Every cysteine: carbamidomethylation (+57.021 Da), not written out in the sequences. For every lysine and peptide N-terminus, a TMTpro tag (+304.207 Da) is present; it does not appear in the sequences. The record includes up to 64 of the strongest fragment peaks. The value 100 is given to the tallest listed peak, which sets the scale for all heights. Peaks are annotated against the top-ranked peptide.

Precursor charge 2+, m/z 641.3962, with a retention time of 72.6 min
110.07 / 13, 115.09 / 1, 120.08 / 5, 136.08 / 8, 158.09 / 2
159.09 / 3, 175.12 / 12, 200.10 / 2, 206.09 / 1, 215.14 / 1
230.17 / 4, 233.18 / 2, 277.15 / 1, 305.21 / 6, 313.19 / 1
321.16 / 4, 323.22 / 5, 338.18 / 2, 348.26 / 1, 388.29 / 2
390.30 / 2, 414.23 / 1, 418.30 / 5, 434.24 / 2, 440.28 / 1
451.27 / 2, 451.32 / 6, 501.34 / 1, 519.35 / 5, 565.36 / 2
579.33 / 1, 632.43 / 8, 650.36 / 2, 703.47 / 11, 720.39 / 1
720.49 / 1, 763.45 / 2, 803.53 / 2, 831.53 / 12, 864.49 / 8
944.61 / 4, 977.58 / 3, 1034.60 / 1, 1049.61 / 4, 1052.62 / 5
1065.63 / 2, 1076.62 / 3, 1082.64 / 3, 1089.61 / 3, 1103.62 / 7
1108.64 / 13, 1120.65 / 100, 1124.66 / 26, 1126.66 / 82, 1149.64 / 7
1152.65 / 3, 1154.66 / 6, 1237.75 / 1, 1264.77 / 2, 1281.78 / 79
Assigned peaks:
1281.78  p
831.53  b5
175.12  y1
703.47  b4
864.49  y7
136.08  imm. Y
632.43  b3
305.21  intact tag
418.30  b1
519.35  b2
321.16  y2-NH3
944.61  b6
650.36  y5
158.09  y1-NH3
763.45  y6
390.30  a1
338.18  y2
434.24  y3-NH3
451.27  y3
803.53  a5
579.33  y4
501.34  b2-H2O
Candidate peptides:
  LTLAQLYR: very strong, 99%
Calculated mass: 1280.7777 Da | Backbone bonds with an ion: 7 of 7 | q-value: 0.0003 | Observed mass: 1280.778 Da

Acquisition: Organism: Rattus norvegicus. Experimental condition: material: hippocampus; time: young adult (8 weeks old at start); tmt mix: ethanol gavage and water gavage rats; fraction: 19. Peptides were generated by digestion with trypsin. Recorded on Q Exactive HF.